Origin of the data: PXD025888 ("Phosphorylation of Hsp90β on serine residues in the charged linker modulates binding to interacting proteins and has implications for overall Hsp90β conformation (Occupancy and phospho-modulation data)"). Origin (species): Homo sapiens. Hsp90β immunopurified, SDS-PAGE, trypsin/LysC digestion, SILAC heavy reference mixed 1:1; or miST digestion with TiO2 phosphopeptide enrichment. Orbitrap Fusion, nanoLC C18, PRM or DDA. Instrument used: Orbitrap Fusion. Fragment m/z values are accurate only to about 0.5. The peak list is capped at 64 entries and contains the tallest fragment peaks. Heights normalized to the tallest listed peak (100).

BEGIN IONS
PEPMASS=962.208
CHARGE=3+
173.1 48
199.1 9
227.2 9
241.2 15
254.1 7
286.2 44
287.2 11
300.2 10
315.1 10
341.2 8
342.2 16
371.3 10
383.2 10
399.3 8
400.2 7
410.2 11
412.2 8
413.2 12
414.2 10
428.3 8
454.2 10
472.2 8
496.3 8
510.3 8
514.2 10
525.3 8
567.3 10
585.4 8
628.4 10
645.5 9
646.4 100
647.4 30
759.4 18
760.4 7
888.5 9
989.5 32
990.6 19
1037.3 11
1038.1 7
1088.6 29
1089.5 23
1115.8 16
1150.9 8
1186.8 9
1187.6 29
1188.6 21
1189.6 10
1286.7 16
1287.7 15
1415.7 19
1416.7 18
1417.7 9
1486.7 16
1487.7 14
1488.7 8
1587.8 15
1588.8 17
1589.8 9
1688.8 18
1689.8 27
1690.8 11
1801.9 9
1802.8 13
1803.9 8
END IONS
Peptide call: TALLDAAGVASLLTTAEVVVTEIPK(+8.01)EEK(+8.01)
Conf.: secure
Cleavages seen: 19 of 27
From protein: 60 kDa heat shock protein, mitochondrial (HSPD1, P10809)
Protein positions: 527-554
Protein's organism: Homo sapiens
Peak assignments: y3 (413.2), y5 (646.4), y6 (759.4), y7 (888.5), y8 (989.5), y9 (1088.6), y10 (1187.6), y11 (1286.7), y12 (1415.7), y13 (1486.7), y14 (1587.8), y15 (1688.8), y16 (1801.9), y19 2+ (1037.3), y22 2+ (1150.9), b2 (173.1), b3 (286.2), b4 (399.3), b5 (514.2), b6 (585.4), b5-H2O (496.3), b6-H2O (567.3), y5-H2O or a7 (628.4), y5 iso1 (647.4), y6 iso1 (760.4), y8 iso1 (990.6), y9 iso1 (1089.5), y10 iso1 (1188.6), y11 iso1 (1287.7), y12 iso1 (1416.7), y13 iso1 (1487.7), y14 iso1 (1588.8)